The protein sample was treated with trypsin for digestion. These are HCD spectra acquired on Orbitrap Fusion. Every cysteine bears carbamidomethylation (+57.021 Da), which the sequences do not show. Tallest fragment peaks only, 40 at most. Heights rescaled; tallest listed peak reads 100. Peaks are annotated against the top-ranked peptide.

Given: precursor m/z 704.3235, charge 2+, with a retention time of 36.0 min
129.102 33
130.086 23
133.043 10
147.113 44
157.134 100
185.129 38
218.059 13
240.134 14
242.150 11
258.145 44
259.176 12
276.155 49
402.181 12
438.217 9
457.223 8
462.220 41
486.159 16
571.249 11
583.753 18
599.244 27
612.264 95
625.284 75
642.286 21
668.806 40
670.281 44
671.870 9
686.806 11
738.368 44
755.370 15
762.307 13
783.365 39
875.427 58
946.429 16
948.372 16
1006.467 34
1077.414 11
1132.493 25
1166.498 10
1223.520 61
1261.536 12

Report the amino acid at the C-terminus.
Lysine, K.

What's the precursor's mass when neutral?
In daltons, 1406.632, from (m/z − 1.00728) × 2.

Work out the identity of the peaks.
y1 (147.113); y2 (276.155); y4 (462.220); y5 (625.284); y6 (738.368); y7 (875.427); y7^2 (438.217); y8 (1006.467); y9 (1166.498); y9^2 (583.753); y10 (1223.520); y10^2 (612.264); y11^2 (668.806); b2 (185.129); b3 (242.150); b4 (402.181); b6 (670.281); b7 (783.365); b8 (946.429); b10 (1132.493); b11 (1261.536); y1-H2O (129.102); y1-NH3 (130.086); y2-H2O (258.145); a2 (157.134); a6 (642.286); a7 (755.370); internal GC (218.059); internal GCMH (486.159); immonium C(cam) (133.043)

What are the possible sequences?
- ALGCMHIYGEEK (prob. 99%)

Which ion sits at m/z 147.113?
The peak at m/z 147.113 is the ion y1, which here means the last residue (K), charge 1+.

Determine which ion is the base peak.
The peak at m/z 157.134 is the ion a2, which here means the first 2 residues (AL), charge 1+, minus CO.

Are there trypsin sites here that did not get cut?
No, none.

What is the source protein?
Phosphate acetyltransferase (pta, A0AA86DY27, Sulfurospirillum multivorans), residues 218 to 229.